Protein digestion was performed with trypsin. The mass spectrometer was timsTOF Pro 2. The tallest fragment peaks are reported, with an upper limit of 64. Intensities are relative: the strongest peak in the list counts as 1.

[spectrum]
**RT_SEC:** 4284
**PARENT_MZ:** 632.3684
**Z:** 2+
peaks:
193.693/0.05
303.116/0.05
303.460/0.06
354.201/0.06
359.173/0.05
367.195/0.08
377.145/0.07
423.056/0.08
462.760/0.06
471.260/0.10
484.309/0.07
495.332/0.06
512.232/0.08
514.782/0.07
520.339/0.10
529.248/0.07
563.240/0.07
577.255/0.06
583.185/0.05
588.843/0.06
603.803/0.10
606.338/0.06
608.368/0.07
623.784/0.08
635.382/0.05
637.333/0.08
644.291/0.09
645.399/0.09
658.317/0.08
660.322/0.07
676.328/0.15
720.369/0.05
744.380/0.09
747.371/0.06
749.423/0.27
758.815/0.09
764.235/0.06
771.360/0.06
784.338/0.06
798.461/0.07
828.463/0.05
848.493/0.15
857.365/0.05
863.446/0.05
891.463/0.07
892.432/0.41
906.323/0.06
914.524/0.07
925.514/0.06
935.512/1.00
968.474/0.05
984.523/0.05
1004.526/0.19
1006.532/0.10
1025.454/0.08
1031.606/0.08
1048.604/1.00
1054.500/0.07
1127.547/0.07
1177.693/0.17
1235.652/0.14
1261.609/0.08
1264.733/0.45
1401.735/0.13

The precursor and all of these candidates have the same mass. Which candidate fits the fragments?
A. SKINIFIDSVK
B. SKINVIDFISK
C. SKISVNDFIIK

Answer: C

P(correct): 99%
Fragment assignments:
y4: 520.339
y5: 635.382
y6: 749.423
y7: 848.493
y8: 935.512
y9: 1048.604
y10++: 588.843
b7: 744.380
b8: 891.463
b9: 1004.526
internal NDF: 377.145